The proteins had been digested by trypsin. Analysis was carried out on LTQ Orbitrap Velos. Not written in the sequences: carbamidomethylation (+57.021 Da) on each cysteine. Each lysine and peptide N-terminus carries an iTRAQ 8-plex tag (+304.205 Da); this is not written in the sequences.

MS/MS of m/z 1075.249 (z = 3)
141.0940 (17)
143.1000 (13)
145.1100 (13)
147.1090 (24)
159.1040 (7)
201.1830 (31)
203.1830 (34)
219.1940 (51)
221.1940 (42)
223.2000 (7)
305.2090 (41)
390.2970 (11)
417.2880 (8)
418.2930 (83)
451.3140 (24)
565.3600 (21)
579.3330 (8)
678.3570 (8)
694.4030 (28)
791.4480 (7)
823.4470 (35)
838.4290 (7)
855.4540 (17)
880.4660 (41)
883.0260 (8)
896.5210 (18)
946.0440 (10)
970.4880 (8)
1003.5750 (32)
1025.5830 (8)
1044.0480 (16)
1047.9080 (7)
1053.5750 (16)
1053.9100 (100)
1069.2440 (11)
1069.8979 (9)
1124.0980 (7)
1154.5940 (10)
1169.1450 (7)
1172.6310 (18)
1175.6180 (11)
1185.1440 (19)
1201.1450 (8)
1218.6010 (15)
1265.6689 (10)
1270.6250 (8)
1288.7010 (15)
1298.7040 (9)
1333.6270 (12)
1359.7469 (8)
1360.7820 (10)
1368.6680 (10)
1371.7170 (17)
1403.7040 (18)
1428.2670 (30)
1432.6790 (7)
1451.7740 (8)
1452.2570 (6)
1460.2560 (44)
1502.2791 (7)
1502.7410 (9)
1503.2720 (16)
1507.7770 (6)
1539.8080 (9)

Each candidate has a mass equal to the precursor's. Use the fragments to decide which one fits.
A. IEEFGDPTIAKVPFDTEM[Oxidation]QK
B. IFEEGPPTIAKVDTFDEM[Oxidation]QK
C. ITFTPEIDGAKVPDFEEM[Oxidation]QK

Option B: IFEEGPPTIAKVDTFDEM[Oxidation]QK.

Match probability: 0.99
What each peak is: y1 at 451.3140, y4 at 855.4540, y5 at 970.4880, y7 at 1218.6010, y8 at 1333.6270, y9 at 1432.6790, y14²⁺ at 1124.0980, y15²⁺ at 1172.6310, y16²⁺ at 1201.1450, y17²⁺ at 1265.6689, y19²⁺ at 1403.7040, b1 at 418.2930, b2 at 565.3600, b3 at 694.4030, b4 at 823.4470, b5 at 880.4660, b8 at 1175.6180, b9 at 1288.7010, b10 at 1359.7469, b11²⁺ at 896.5210, b12²⁺ at 946.0440, b13²⁺ at 1003.5750, b16²⁺ at 1185.1440, y4-CH4SO at 791.4480, y4-NH3 at 838.4290, y7-CH4SO at 1154.5940, y16-CH4SO²⁺ at 1169.1450, y19-CH4SO²⁺ at 1371.7170, a1 at 390.2970, prec-CH4SO³⁺ at 1053.9100, prec-H2O³⁺ at 1069.2440, intact tag at 305.2090